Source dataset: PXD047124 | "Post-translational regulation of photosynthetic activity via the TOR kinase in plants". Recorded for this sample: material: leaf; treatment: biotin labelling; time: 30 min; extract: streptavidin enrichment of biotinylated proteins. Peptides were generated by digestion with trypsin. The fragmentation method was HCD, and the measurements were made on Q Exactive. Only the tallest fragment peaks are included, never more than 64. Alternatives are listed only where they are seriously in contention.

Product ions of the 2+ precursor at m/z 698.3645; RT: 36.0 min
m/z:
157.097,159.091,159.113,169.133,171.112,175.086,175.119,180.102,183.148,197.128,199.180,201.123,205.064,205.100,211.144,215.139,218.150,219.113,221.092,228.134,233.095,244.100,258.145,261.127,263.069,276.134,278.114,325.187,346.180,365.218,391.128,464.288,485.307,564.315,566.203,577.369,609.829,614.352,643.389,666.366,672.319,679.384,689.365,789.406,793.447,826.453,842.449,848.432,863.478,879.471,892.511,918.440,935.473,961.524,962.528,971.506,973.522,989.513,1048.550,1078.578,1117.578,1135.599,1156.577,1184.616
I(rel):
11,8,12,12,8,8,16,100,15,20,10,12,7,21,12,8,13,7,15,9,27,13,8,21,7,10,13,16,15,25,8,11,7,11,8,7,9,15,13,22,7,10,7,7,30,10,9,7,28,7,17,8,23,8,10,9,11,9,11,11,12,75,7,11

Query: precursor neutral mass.
Applying (m/z − 1.00728) × 2 yields 1394.714 Da.

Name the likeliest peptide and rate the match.
LM(ox)GGEVSELVFAK (99%)

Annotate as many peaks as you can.
y2 +AK (218.150) | y3 +F (365.218) | y4 +V (464.288) | y5 +L (577.369) | y7 +SE (793.447) | y8 +V (892.511) | y10 +GE (1078.578) | y11 +G (1135.599) | b2 +LM(ox) (261.127) | y2-NH3 (201.123) | y11-H2O (1117.578) | b2-CH4SO (197.128) | precursor-CH4SO 2+ (666.366) | precursor-H2O 2+ (689.365) | int. M(ox)GGE (391.128)

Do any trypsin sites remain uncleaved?
None present.